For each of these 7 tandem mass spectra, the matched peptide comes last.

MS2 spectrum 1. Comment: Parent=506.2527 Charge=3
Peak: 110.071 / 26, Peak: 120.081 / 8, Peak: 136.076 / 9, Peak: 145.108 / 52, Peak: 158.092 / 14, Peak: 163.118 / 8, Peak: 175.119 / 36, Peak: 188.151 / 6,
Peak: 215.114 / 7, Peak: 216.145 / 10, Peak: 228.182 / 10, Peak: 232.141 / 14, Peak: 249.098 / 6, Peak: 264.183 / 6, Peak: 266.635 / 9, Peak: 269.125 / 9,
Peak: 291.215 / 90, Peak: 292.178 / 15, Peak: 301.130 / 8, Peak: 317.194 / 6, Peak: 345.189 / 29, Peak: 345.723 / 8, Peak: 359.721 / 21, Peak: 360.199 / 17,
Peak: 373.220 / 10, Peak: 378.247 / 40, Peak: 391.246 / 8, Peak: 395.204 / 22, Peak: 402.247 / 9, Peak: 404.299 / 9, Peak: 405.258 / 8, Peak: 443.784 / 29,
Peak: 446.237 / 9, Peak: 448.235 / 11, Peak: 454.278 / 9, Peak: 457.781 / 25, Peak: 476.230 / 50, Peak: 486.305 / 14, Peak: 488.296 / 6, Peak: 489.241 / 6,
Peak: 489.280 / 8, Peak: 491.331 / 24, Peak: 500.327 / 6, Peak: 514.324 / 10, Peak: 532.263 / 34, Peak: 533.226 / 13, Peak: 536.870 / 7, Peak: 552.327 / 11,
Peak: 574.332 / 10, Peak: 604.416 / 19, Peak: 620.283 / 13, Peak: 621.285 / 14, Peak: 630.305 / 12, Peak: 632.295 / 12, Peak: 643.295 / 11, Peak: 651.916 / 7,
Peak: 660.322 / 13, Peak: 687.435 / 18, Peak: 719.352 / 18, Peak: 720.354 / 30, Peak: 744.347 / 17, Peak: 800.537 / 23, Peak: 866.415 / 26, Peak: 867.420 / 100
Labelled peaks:
ion	m/z
y1 +R	175.119
y2 +G	232.141
y3 +Y	395.204
y4 +H	532.263
y4++	266.635
y5 +Q	660.322
b1 +(itraq4)-A	216.145
b2 +E	345.189
b3 +M	476.230
b5 +PG	630.305
b6 +N	744.347
y1-NH3	158.092
y2-NH3	215.114
y5-NH3	643.295
a1	188.151
a2	317.194
a3	448.235
int. PGN	269.125
imm. H	110.071
imm. Y	136.076
intact tag	145.108
Top hit: (itraq4)-AEMPGNLQHYGR [99%]
Error: -0.8 ppm | Matched intensity: 35% | Bond coverage: 10 of 11 | Observed mass: 1515.736 Da | Stretches of unproven order: P4-G5

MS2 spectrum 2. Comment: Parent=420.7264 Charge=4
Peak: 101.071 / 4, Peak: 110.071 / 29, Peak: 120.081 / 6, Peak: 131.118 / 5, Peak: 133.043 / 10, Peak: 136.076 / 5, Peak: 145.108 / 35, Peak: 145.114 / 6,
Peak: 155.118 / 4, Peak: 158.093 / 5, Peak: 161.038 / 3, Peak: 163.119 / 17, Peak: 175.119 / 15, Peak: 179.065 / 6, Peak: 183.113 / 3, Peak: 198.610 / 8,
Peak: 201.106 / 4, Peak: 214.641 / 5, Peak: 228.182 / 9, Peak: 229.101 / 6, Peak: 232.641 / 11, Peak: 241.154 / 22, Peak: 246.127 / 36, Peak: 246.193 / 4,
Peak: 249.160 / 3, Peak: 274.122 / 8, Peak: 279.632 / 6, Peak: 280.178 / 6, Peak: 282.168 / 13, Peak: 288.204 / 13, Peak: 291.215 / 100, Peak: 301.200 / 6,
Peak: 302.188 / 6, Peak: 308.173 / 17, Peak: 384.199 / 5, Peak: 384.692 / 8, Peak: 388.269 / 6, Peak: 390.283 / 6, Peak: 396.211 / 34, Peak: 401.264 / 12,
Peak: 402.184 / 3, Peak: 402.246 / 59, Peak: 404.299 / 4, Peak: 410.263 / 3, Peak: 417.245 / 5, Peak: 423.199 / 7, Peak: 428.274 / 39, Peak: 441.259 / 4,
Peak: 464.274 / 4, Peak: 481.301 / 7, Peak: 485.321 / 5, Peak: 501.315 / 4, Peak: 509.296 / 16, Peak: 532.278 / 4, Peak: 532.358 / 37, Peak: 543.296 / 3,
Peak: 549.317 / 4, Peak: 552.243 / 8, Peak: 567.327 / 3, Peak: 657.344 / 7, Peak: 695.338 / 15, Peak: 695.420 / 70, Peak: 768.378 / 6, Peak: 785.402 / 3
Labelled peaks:
ion	m/z
y1 +K(itraq4)	291.215
y2 +H	428.274
y2++	214.641
y3 +D	543.296
y4 +N	657.344
y5 +Q	785.402
b1 +(itraq4)-H	282.168
b2 +N	396.211
b2++	198.610
b3 +I	509.296
b10++	695.338
y2-H2O	410.263
y5-NH3	768.378
y5-H2O++	384.199
y5-NH3++	384.692
a3	481.301
int. C(cam)LQ	402.184
imm. Q	101.071
imm. H	110.071
imm. C(cam)	133.043
intact tag	145.108
Top hit: (itraq4)-HNIIC(cam)LQNDHK(itraq4) [99%]
Error: -3.1 ppm | Matched intensity: 43% | Bond coverage: 8 of 10 | Observed mass: 1678.876 Da | Stretches of unproven order: I4-L6

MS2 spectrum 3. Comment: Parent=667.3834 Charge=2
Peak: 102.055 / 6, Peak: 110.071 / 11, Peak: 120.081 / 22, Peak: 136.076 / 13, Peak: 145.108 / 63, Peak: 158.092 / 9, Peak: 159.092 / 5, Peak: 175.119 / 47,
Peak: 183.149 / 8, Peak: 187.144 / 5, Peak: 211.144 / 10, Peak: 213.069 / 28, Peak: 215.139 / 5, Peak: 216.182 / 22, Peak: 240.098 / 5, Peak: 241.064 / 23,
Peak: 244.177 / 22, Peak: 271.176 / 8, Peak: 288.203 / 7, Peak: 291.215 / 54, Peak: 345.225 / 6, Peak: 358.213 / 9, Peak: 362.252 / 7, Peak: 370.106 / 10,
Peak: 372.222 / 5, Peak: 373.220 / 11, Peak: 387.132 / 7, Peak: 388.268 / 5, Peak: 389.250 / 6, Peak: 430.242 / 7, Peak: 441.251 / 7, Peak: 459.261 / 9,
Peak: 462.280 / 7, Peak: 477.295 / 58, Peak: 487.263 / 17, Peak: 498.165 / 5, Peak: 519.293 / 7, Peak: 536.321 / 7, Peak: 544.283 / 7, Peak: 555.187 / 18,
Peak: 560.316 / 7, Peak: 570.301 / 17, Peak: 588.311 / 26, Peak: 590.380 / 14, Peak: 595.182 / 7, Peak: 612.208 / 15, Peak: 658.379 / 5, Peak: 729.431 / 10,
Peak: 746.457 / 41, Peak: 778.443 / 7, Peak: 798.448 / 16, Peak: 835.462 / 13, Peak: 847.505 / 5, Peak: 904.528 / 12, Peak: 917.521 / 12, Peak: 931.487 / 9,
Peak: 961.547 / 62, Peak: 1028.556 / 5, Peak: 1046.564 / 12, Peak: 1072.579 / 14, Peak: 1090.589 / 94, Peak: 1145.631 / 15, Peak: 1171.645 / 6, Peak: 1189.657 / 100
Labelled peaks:
ion	m/z
y1 +R	175.119
y2 +L	288.203
y3 +T	389.250
y4 +F	536.321
y6 +PL	746.457
y7 +T	847.505
y8 +G	904.528
y9 +G	961.547
y10 +E	1090.589
b1 +(itraq4)-V	244.177
b2 +E	373.220
b3 +G	430.242
b4 +G	487.263
b5 +T	588.311
b7 +PL	798.448
b9 +FT	1046.564
y1-NH3	158.092
y2-NH3	271.176
y3-NH3	372.222
y4-NH3	519.293
y6-NH3	729.431
y10-H2O	1072.579
b5-H2O	570.301
b9-H2O	1028.556
a1	216.182
a2	345.225
a5	560.316
precursor-H2O++	658.379
int. PL-CO	183.149
int. TL-CO	187.144
int. PL	211.144
int. TL	215.139
int. PLF	358.213
int. TPLF	459.261
imm. E	102.055
imm. F	120.081
intact tag	145.108
Top hit: (itraq4)-VEGGTPLFTLR [99%]
Error: -0.1 ppm | Matched intensity: 58% | Bond coverage: 9 of 10 | Observed mass: 1332.752 Da | Stretches of unproven order: P6-L7

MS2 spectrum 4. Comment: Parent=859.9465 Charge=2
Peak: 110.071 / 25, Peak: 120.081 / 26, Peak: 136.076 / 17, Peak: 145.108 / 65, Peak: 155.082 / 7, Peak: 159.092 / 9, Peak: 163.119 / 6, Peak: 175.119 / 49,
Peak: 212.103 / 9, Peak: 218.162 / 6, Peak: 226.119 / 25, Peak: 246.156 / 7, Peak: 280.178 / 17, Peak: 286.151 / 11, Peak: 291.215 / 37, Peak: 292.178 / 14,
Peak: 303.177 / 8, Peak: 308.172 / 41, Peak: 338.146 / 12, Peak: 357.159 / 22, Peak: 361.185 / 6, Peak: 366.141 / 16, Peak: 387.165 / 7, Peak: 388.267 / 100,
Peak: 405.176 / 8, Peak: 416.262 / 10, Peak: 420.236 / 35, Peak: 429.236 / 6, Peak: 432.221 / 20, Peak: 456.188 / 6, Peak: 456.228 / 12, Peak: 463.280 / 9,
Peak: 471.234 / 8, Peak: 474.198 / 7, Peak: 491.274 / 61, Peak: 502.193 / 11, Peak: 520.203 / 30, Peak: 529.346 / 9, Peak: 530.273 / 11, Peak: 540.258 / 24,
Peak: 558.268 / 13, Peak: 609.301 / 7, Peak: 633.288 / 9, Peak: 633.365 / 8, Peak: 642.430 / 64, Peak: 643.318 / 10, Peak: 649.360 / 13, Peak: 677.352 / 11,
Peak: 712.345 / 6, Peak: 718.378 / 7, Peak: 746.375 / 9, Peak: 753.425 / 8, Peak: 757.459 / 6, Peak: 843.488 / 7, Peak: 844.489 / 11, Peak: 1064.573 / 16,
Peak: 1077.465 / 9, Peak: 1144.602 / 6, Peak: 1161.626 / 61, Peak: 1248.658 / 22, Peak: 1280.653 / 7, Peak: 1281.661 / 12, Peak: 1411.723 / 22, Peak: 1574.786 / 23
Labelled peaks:
ion	m/z
y1 +R	175.119
y2 +Q	303.177
y3 +L	416.262
y4 +L	529.346
y5 +I	642.430
y6 +D	757.459
y7 +S	844.489
y9 +GY	1064.573
y10 +P	1161.626
y11 +S	1248.658
y12 +Y	1411.723
b1 +(itraq4)-Y	308.172
b2 +Y	471.234
b3 +S	558.268
b5 +PG	712.345
b8 +YSD	1077.465
y2-NH3	286.151
y10-NH3	1144.602
b3-H2O	540.258
a1	280.178
a3	530.273
int. YSPG	405.176
int. SDIL	429.236
int. PGYSD	520.203
int. PGYSDI	633.288
imm. Y	136.076
intact tag	145.108
Top hit: (itraq4)-YYSPGYSDILLQR [99%]
Error: -0.7 ppm | Matched intensity: 48% | Bond coverage: 12 of 12 | Observed mass: 1717.878 Da | Stretches of unproven order: none

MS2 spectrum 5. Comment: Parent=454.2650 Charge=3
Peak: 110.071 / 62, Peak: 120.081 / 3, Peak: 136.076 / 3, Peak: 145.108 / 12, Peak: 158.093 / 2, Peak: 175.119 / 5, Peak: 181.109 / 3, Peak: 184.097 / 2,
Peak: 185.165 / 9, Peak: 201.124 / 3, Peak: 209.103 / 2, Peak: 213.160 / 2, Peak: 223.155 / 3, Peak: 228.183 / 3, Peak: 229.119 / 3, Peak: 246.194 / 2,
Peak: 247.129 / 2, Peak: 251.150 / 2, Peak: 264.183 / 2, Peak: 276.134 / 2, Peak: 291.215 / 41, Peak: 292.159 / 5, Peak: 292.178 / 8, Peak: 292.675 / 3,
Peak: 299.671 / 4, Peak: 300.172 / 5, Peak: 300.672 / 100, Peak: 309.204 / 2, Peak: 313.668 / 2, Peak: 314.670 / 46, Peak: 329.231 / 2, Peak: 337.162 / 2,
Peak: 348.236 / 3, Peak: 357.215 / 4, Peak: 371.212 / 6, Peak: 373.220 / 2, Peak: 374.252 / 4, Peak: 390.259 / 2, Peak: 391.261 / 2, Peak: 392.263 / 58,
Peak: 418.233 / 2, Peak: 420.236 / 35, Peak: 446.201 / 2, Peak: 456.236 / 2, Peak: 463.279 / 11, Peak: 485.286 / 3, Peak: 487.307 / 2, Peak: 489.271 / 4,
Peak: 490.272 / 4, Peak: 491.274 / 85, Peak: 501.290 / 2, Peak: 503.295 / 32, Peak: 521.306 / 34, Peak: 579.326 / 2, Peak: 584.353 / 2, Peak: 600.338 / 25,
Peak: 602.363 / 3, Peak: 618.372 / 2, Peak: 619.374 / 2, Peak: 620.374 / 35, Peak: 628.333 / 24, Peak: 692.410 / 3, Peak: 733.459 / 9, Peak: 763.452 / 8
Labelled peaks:
ion	m/z
y1 +K(itraq4)	291.215
y2 +T	392.263
y3 +E	521.306
y4 +V	620.374
y5 +L	733.459
b1 +(itraq4)-F	292.178
b2 +Q	420.236
b3 +A	491.274
b4 +H	628.333
b4++	314.670
b5++ +L	371.212
y2-H2O	374.252
y3-H2O	503.295
y4-H2O	602.363
a1	264.183
a3	463.279
a4	600.338
int. AH-CO	181.109
int. LV-CO	185.165
int. VE-CO	201.124
int. AH	209.103
int. LV	213.160
int. HL-CO	223.155
int. VE	229.119
int. HL	251.150
int. QAH	337.162
imm. H	110.071
imm. F	120.081
intact tag	145.108
Top hit: (itraq4)-FQAHLVETK(itraq4) [99%]
Error: -1.7 ppm | Matched intensity: 75% | Bond coverage: 8 of 8 | Observed mass: 1359.773 Da | Stretches of unproven order: none

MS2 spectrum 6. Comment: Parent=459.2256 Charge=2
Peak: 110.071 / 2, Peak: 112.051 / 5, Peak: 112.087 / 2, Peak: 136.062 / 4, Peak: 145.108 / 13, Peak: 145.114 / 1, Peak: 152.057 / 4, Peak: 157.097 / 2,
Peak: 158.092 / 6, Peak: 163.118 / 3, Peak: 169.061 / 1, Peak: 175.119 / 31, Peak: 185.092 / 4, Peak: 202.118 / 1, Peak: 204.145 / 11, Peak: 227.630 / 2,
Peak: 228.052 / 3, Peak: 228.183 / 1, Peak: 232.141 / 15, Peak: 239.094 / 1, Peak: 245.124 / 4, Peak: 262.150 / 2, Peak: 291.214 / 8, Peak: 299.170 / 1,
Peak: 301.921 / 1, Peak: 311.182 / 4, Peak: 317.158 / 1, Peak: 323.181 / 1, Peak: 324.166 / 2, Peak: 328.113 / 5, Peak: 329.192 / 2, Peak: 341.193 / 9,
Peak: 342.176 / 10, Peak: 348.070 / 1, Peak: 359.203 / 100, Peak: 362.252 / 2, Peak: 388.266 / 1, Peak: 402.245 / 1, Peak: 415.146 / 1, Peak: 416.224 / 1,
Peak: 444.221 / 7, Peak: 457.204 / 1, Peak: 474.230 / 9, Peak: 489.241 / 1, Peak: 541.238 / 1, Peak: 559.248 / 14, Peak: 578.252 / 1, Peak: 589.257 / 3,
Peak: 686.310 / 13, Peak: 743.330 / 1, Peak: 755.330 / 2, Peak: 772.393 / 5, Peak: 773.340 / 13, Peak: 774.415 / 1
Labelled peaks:
ion	m/z
y1 +R	175.119
y2 +S	262.150
y3 +P	359.203
y4 +D	474.230
y5 +D	589.257
y6 +P	686.310
b1 +(itraq4)-S	232.141
b2 +P	329.192
b3 +D	444.221
b4 +D	559.248
b6 +PS	743.330
y1-NH3	158.092
y2-NH3	245.124
y3-H2O	341.193
y3-NH3	342.176
y4-NH3	457.204
b2-H2O	311.182
b4-H2O	541.238
a1	204.145
a3	416.224
int. PS-CO	157.097
int. PS	185.092
int. PDD	328.113
int. DDPS	415.146
imm. R-NH3	112.087
intact tag	145.108
Top hit: (itraq4)-SPDDPSR [99%]
Error: -0.6 ppm | Matched intensity: 79% | Bond coverage: 6 of 6 | Observed mass: 916.437 Da | Stretches of unproven order: none

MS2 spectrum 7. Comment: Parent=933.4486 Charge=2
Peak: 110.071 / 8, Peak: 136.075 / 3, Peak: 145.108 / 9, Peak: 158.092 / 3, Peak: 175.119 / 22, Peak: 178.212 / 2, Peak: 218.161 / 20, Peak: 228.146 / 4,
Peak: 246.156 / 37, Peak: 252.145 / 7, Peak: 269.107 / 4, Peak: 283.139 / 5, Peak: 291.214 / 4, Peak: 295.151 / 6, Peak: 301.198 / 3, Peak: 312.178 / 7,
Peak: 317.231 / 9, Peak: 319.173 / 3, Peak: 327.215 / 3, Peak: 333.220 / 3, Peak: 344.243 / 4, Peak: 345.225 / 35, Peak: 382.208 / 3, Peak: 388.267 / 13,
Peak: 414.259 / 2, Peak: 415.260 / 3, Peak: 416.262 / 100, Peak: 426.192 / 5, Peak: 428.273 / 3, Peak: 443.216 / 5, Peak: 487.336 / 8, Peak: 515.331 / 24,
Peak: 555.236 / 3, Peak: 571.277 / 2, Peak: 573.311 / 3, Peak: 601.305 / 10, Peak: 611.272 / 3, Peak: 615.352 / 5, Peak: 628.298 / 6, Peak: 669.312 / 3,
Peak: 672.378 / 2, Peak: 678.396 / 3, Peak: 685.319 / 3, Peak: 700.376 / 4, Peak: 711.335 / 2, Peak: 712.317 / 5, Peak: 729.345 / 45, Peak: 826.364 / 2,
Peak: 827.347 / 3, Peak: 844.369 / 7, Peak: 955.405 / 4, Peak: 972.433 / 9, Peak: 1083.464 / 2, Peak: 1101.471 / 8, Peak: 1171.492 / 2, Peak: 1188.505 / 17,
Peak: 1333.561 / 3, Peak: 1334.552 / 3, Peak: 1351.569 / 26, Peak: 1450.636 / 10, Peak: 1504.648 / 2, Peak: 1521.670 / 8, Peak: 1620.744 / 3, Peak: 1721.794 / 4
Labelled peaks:
ion	m/z
y1 +R	175.119
y2 +H	312.178
y3 +M	443.216
y4 +Q	571.277
y5 +G	628.298
y6 +T	729.345
y7 +D	844.369
y8 +Q	972.433
y9 +E	1101.471
y10 +S	1188.505
y11 +Y	1351.569
y12 +V	1450.636
y13 +A	1521.670
y14 +V	1620.744
b1 +(itraq4)-T	246.156
b2 +V	345.225
b3 +A	416.262
b4 +V	515.331
b5 +Y	678.396
y1-NH3	158.092
y2-NH3	295.151
y3-NH3	426.192
y5-NH3	611.272
y6-H2O	711.335
y6-NH3	712.317
y7-H2O	826.364
y7-NH3	827.347
y8-NH3	955.405
y9-H2O	1083.464
y11-H2O	1333.561
y11-NH3	1334.552
y13-NH3	1504.648
b2-H2O	327.215
a1	218.161
a2	317.231
a3	388.267
a4	487.336
int. MH	269.107
imm. H	110.071
imm. Y	136.075
intact tag	145.108
Top hit: (itraq4)-TVAVYSEQDTGQMHR [99%]
Error: -1.8 ppm | Matched intensity: 85% | Bond coverage: 14 of 14 | Observed mass: 1864.883 Da | Stretches of unproven order: none

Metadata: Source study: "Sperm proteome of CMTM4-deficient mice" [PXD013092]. This one is from Mus musculus. Conditions of this sample: material: sperm; itraq mix: Cmtm4 knockout and wild type. Cleaved with trypsin. Instrument: Q Exactive.